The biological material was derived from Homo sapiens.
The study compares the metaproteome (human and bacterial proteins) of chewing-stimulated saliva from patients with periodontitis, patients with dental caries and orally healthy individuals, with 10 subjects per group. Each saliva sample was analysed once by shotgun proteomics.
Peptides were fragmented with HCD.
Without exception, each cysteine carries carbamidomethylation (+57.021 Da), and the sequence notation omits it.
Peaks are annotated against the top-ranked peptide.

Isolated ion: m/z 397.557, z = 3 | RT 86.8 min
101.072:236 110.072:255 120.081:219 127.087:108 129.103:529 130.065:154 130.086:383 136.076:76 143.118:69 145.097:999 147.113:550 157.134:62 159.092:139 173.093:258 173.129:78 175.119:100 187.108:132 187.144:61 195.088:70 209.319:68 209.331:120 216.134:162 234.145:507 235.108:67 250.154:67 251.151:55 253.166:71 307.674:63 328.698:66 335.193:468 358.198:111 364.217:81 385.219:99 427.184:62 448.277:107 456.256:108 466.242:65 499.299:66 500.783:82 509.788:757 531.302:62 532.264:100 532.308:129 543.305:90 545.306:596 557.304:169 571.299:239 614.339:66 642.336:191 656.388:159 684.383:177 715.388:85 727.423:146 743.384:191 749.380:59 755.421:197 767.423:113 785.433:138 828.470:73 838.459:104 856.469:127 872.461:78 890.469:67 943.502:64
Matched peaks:
147.113: y1
234.145: y2
335.193: y3
448.277: y4
749.380: y6
509.788: y8(2+)
545.306: y9(2+)
173.093: b2
557.304: b5
743.384: b6
856.469: b7
129.103: y1-18
130.086: y1-17
216.134: y2-18
500.783: y8-18(2+)
838.459: b7-18
145.097: a2
715.388: a6
828.470: a7
385.219: LRD internal
456.256: ALRD internal
571.299: LRDW internal
Putative peptide: TALRDWITSK, probability 0.99
Mods: none | Cleavages seen: 8 of 9 | From protein: Transmembrane protease serine 11E (TMPRSS11E, Q9UL52) | Residues: 411-420 | Taxon: Homo sapiens | Observed mass: 1189.649 Da